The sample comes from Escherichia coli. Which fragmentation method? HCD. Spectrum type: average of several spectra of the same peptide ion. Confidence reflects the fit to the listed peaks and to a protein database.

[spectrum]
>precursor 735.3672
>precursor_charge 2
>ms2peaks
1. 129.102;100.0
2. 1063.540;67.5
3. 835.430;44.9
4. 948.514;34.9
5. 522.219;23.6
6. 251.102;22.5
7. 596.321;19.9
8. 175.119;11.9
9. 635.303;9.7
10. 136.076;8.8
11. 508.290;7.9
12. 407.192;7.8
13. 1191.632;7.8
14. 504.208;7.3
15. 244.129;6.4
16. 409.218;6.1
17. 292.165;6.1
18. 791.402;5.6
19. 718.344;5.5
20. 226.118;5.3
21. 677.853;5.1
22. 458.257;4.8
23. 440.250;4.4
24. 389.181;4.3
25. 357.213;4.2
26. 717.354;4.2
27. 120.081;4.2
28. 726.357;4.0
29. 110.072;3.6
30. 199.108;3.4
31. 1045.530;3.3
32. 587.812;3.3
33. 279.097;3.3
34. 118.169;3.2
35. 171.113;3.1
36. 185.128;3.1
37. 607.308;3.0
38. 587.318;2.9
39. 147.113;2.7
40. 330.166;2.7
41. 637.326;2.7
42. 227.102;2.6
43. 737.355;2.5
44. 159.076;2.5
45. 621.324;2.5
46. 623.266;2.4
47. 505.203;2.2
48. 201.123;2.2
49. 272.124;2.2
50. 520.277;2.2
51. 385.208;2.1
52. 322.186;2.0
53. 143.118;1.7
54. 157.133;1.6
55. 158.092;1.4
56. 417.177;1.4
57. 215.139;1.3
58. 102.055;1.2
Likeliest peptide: DYKDLTPEVSFR
Est. probability: 0.99
Could also be: none found
Mods: none
Formula: C66H100N16O22
Share of listed intensity explained: 71%
Source protein: Anaerobic dimethyl sulfoxide reductase chain B (dmsB, P18776)
Position in protein: 26-37
Taxon: Escherichia coli
Residues the ladder does not order: T6-P7
Matched peaks:
* 1063.540 = y9+
* 835.430 = y7+
* 948.514 = y8+
* 522.219 = b4+
* 251.102 = a2+
* 596.321 = y10++
* 175.119 = y1+
* 635.303 = b5+
* 136.076 = imm(Y)
* 508.290 = y4+
* 407.192 = b3+
* 1191.632 = y10+
* 504.208 = b4-H2O+
* 244.129 = KD internal
* 409.218 = y3+
* 292.165 = YK internal
* 718.344 = b6-H2O+
* 677.853 = y11++
* 458.257 = KDLT internal
* 389.181 = b3-H2O+
* 357.213 = KDL internal
* 717.354 = y6-NH3+
* 120.081 = imm(F)
* 726.357 = prec-H2O++
* 199.108 = TP internal
* 1045.530 = y9-H2O+
* 587.812 = y10-NH3++
* 279.097 = b2+
* 171.113 = TP-CO internal
* 607.308 = a5+
* 587.318 = y10-H2O++
* 330.166 = DLT internal
* 637.326 = y5+
* 227.102 = PE internal
* 505.203 = b4-H2O+ 13C
* 520.277 = YKDL internal
* 322.186 = y2+
* 158.092 = y1-NH3+
* 215.139 = LT internal
* 102.055 = imm(E)